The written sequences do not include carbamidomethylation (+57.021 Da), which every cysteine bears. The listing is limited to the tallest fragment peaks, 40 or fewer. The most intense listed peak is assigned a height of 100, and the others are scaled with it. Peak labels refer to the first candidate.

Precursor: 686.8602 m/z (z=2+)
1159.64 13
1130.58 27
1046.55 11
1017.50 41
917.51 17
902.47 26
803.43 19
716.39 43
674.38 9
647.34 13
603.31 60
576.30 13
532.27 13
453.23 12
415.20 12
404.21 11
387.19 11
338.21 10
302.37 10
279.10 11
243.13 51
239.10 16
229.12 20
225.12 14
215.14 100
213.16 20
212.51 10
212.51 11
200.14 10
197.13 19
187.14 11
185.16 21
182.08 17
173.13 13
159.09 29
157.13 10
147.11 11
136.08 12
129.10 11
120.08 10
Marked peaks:
147.11  y(1)
404.21  y(3)
532.27  y(4)
603.31  y(5)
716.39  y(6)
902.47  y(7)
1017.50  y(8)
1130.58  y(9)
243.13  b(2)
129.10  y(1)-H2O
387.19  y(3)-NH3
225.12  b(2)-H2O
338.21  b(3)-H2O
453.23  b(4)-H2O
215.14  a(2)
229.12  internal LD
415.20  internal LDW
159.09  W immonium
Hits: {"EILDWLAQQEK": 0.99}
Intensity explained: 63%; Bonds covered: 8 of 10; Residues the ladder does not order: E1-I2, Q9-E10

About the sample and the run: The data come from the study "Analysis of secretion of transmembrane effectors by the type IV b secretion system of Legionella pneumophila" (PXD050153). Source organism: Legionella pneumophila. The proteins underwent trypsin digestion. Instrument = Q Exactive; fragmentation = HCD.